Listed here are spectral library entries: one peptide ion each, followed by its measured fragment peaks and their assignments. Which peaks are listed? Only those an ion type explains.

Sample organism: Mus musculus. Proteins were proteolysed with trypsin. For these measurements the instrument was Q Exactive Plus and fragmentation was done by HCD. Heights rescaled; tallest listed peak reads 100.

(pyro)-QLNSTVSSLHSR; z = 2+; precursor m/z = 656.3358
(101.071 5.15) = Q immonium
(110.071 14.00) = H immonium
(173.128 4.36) = int. TV-28
(175.119 26.57) = y1
(197.128 33.17) = a2
(201.123 10.62) = int. TV
(225.122 13.55) = b2
(262.150 13.10) = y2
(339.165 63.61) = b3
(399.209 18.69) = y3
(408.187 13.91) = b4-18
(426.198 14.86) = b4
(509.235 27.29) = b5-18
(512.292 16.43) = y4
(599.328 20.57) = y5
(608.305 11.93) = b6-18
(669.328 5.82) = y6-17
(686.356 100.00) = y6
(785.424 57.41) = y7
(886.471 22.15) = y8
(973.496 13.84) = y9
Match confidence: almost certain, 99%

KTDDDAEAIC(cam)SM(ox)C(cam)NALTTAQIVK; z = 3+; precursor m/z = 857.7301
(246.180 14.47) = y2
(487.323 11.13) = y4
(555.135 11.18) = int. C(cam)SM(ox)C(cam)
(558.358 18.10) = y5
(646.270 12.39) = b6
(659.407 24.23) = y6
(760.453 100.00) = y7
(775.306 43.77) = b7
(846.347 63.18) = b8
(873.541 75.78) = y8
(941.429 17.19) = b9-18
(944.581 42.82) = y9
(959.428 77.39) = b9
(1119.456 14.04) = b10
(1218.645 16.54) = y11
Match confidence: almost certain, 99%